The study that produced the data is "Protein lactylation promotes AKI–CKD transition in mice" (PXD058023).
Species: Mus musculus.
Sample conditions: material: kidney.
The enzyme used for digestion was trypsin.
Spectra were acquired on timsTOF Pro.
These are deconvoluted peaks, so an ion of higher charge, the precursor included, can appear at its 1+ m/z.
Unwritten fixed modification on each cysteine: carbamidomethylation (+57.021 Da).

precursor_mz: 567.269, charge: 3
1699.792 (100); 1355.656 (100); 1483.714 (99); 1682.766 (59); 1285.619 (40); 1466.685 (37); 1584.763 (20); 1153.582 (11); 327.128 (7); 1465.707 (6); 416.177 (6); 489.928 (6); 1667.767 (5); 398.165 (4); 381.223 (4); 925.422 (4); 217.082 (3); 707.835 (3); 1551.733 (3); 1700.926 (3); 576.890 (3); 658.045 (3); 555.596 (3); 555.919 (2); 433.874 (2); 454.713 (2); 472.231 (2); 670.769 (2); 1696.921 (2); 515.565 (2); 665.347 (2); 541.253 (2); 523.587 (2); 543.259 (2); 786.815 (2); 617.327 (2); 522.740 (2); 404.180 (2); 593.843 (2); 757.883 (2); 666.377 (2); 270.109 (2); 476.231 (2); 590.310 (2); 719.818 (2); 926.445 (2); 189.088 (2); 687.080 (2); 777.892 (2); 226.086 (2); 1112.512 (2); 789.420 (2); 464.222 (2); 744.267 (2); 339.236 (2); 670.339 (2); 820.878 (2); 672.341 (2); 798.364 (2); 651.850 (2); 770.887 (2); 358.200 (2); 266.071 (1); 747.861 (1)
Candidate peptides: no confident match
Neutral mass: 1698.785 Da